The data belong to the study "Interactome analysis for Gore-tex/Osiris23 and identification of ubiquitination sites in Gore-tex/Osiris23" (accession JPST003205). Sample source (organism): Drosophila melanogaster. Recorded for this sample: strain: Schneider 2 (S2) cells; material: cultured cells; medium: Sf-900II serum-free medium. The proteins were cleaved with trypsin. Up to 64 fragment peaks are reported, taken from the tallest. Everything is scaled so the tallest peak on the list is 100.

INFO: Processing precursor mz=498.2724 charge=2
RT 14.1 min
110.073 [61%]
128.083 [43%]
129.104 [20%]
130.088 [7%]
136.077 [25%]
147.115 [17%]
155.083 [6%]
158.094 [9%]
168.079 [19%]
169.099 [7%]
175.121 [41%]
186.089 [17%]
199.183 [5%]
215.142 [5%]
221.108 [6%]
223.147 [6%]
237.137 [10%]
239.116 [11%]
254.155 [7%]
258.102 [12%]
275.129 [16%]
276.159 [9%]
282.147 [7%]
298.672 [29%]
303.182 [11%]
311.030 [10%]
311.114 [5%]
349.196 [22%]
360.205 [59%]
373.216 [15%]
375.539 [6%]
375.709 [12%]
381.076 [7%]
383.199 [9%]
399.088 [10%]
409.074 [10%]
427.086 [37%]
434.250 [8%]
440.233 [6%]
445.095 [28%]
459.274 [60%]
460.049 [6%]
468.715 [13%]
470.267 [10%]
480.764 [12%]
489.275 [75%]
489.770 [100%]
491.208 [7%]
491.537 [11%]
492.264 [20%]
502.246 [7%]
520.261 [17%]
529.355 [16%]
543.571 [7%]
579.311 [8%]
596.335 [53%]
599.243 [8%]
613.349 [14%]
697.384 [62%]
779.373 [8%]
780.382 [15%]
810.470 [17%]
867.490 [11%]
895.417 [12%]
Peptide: QGITHVGQR, 0.99
Chemical formula: C41H70N16O13
Theoretical neutral mass: 994.5308 Da
Backbone bonds with an ion: 8 of 8
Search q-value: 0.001
Protein: Ergic53, isoform A (ergic53, Q9V3A8)
Position in protein: 451-459
Residues the ladder does not order: none
Interpreted peaks: 110.07 (imm H); 158.09 (a2); 168.08 (b2-H2O); 175.12 (y1); 186.09 (b2); 215.14 (internal-IT); 221.11 (internal-TH-H2O); 237.14 (internal-HV); 239.12 (internal-TH); 282.15 (b3-NH3); 298.67 (y5 2+); 303.18 (y2); 349.20 (y6 2+); 360.21 (y3); 383.20 (b4-NH3); 434.25 (y8 2+); 459.27 (y4); 489.28 (precursor-H2O 2+); 489.77 (precursor-NH3 2+); 520.26 (b5-NH3); 579.31 (y5-NH3); 596.34 (y5); 697.38 (y6); 810.47 (y7); 867.49 (y8)